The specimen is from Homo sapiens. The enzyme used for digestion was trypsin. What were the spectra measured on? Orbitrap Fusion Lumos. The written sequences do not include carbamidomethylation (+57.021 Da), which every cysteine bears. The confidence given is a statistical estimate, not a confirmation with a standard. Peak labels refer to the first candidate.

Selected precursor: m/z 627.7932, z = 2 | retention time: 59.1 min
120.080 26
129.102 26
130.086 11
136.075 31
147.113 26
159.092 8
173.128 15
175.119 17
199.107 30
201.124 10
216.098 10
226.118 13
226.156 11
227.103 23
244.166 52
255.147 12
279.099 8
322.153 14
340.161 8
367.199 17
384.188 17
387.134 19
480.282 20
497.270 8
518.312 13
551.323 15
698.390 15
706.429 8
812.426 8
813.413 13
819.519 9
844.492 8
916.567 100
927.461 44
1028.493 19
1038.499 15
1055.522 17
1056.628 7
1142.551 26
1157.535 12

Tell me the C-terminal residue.
Lysine (K)

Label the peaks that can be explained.
120.080 -> imm F; 129.102 -> y1-H2O; 130.086 -> y1-NH3; 136.075 -> imm Y; 147.113 -> y1; 199.107 -> a2; 226.156 -> y2-H2O; 227.103 -> b2; 244.166 -> y2; 387.134 -> b3; 1028.493 -> y8; 1157.535 -> y9

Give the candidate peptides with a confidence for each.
{"PECYFNSLPK": "99%"}

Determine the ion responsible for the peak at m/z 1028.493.
The ion y8 gives the peak at m/z 1028.493; it corresponds to the last 8 residues (CYFNSLPK), charge 1+.

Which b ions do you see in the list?
b2 and b3.

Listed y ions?
y1, y2, y8 and y9.